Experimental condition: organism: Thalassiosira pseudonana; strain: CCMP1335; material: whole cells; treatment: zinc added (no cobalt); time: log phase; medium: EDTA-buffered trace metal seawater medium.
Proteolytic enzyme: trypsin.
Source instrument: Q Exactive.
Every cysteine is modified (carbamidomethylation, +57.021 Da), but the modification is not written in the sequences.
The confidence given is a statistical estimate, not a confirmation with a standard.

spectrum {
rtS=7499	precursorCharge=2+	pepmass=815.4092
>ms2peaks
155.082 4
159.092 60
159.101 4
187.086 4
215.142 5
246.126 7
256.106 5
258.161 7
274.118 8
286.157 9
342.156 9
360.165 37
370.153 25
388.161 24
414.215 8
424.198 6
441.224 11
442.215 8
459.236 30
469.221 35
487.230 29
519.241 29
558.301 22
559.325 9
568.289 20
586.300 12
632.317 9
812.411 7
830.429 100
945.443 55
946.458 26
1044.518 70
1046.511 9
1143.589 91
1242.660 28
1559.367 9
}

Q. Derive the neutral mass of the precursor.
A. By the relation M = (m/z − 1.00728) × 2, M is 1628.804 Da.

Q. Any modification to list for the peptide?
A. No, nothing to report.

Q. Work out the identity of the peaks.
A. y4 519.241 | y5 632.317 | y7 830.429 | y8 945.443 | y9 1044.518 | y10 1143.589 | y11 1242.660 | b4 388.161 | b5 487.230 | b6 586.300 | y7-H2O 812.411 | b4-H2O 370.153 | b5-H2O 469.221 | b6-H2O 568.289 | a4 360.165 | a5 459.236 | a6 558.301 | int(SW-CO) 246.126 | int(SW-H2O) 256.106 | int(WV-CO) 258.161 | int(SW) 274.118 | int(WV) 286.157 | Imm-W 159.092

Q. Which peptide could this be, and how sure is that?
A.
1. GGSWVVVDPTINEEK (99%)

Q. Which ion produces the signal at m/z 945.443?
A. m/z 945.443 = y8; the last 8 residues (DPTINEEK), charge 1+.

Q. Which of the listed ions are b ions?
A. b4, b5 and b6.